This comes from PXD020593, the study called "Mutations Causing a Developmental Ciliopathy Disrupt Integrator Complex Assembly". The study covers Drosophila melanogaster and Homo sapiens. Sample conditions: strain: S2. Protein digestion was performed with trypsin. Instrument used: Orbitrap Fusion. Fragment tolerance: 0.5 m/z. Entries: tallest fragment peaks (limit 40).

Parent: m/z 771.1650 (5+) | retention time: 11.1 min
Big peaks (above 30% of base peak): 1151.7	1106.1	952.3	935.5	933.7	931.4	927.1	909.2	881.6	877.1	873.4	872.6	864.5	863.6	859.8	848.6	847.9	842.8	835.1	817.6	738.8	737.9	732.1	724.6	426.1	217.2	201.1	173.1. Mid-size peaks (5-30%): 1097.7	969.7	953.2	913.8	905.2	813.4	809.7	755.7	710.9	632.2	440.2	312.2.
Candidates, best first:
- LSEANANNMNHLPPHPQQQHQQQQQQQQQHQR picked at isotope +1	0.15
- LSEANANNMN[+0.9840]HLPPHPQQQHQQQQQQQQQHQR	0.15
- LSEANAN[+0.9840]NMNHLPPHPQQQHQQQQQQQQQHQR	0.15
- LSEAN[+0.9840]ANNMNHLPPHPQQQHQQQQQQQQQHQR	0.15
Observed mass: 3850.789 Da (M+1 peak)
Assignments, taking the likeliest candidate: 440.2 -> y(3) | 952.3 -> y(7) | 1106.1 -> y(17) 2+ | 737.9 -> y(17) 3+ | 969.7 -> y(23) 3+ | 201.1 -> b(2) | 933.7 -> b(17) 2+ | 1097.7 -> y(17)-NH3 2+ | 312.2 -> b(3)-H2O | 173.1 -> a(2)